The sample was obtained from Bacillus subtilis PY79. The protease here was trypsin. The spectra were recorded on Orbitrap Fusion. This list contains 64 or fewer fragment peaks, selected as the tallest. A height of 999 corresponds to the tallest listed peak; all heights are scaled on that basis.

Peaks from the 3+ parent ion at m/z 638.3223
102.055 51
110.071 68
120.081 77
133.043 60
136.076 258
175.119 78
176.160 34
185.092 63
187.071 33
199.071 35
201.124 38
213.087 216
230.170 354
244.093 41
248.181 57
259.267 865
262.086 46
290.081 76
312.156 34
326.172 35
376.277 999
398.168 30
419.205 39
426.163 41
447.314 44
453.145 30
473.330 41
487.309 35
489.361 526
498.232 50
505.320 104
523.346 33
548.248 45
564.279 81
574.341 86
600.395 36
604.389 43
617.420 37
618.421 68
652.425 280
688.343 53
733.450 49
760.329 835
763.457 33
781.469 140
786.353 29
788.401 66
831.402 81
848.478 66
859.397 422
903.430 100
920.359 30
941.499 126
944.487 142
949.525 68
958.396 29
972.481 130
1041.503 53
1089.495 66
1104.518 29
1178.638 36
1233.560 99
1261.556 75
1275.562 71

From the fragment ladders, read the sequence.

A precursor at m/z 638.3223 with charge 3+ means a neutral mass of 1911.945 Da.

y ladder, starting at 19.018 for water plus a proton, read from the C-terminus:
y1 376.277: +357.259 = K(+229.16)
y2 489.361: +113.084 = L/I
y3 652.425: +163.064 = Y
y4 781.469: +129.044 = E
y5 941.499: +160.030 = C(+57.02)
Spacing between the final y ion and MH+: 971.45 = a gap, left open

b ladder, starting at 1.007 for a proton, read from the N-terminus:
b(n) 419.205: +418.198 = a gap, left open
b(n) 548.248: +129.043 = E
b(n) 760.329: +212.081 = maybe D + P; order not shown
b(n) 859.397: +99.068 = V
b(n) 972.481: +113.084 = L/I
b(n) 1261.556: +289.075 = maybe C(+57.02) + E; order not shown
Step from the final b ion to the whole peptide (MH+ - H2O): 633.39 = a gap, left open

So far the sequence reads {418.198}E{212.081}VLC[Carbamidomethyl]EYLK[TMT6plex], with masses in place of the unread parts. Each L may be isoleucine.

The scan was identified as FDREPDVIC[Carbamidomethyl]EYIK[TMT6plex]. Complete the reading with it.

Gap 418.198 -> FDR (418.196)
Gap 212.081 -> PD (212.080)
Whole peptide: calculated 1911.960 Da, measured 1911.945.

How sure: probable
Fragment assignments: 376.28 [y1] | 760.33 [b6] | 489.36 [y2] | 859.40 [b7] | 230.17 [cleaved tag] | 652.43 [y3] | 136.08 [imm Y] | 213.09 [int PD] | 944.49 [a8] | 781.47 [y4] | 972.48 [b8] | 941.50 [y5] | 1233.56 [a10] | 831.40 [a7] | 120.08 [imm F] | 290.08 [int C[Carbamidomethyl]E] | 1261.56 [b10] | 185.09 [int PD-28] | 133.04 [imm C(cam)] | 102.06 [imm E] | 498.23 [int DREP] | 262.09 [int C[Carbamidomethyl]E-28] | 548.25 [b4] | 419.21 [b3] | 312.16 [int PDV] | 763.46 [y4-18] | 453.15 [int C[Carbamidomethyl]EY]